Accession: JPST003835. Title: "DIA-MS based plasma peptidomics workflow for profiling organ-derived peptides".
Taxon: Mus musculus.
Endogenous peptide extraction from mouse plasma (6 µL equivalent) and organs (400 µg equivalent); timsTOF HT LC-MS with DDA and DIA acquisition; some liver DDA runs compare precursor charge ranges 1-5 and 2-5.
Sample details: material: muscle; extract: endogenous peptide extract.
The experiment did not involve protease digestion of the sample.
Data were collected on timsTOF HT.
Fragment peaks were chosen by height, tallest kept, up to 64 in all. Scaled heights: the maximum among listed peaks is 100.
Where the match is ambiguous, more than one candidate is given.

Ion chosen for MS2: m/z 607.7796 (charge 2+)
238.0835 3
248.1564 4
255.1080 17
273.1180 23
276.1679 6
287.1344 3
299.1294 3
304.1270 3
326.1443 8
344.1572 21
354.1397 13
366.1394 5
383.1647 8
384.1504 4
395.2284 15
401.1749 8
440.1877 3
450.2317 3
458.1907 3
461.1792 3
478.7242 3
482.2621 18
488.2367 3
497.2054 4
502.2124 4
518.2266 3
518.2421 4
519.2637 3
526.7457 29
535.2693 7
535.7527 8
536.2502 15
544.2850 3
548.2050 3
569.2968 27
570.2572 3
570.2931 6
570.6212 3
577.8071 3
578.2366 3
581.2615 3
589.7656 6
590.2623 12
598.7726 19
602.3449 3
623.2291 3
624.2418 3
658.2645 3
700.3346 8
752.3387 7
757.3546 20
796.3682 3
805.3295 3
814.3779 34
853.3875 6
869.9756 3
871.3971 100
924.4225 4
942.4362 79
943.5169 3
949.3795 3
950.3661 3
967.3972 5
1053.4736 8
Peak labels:
248.1564 y2+
395.2284 y3+
482.2621 y4+
569.2968 y5+
700.3346 y6+
757.3546 y7+
814.3779 y8+
871.3971 y9+
942.4362 y10+
535.7527 y11++
273.1180 b3+
344.1572 b4+
401.1749 b5+
967.3972 b11+
796.3682 y8-H2O+
853.3875 y9-H2O+
924.4225 y10-H2O+
1053.4736 y11-NH3+
526.7457 y11-H2O++
570.2572 y12-H2O++
255.1080 b3-H2O+
326.1443 b4-H2O+
383.1647 b5-H2O+
384.1504 b5-NH3+
440.1877 b6-H2O+
497.2054 b7-H2O+
949.3795 b11-H2O+
950.3661 b11-NH3+
598.7726 parent-H2O++
287.1344 internal-SQA
450.2317 internal-SSFK
Candidate: GSQAGGGMSSFKT
Confidence: secure, 99%
Alternatives: none in contention
PTMs: none
Molecular formula: C49H79N15O19S
Theoretical neutral mass: 1213.5397 Da
Explained intensity: 77%
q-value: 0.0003
From protein: Seminal vesicle secretory protein 5 (Svs5, P30933)
Position in protein: 102-114
Protein's organism: Mus musculus
Precursor neutral mass: 1213.545 Da
Order taken from the database: G1-S2, K12-T13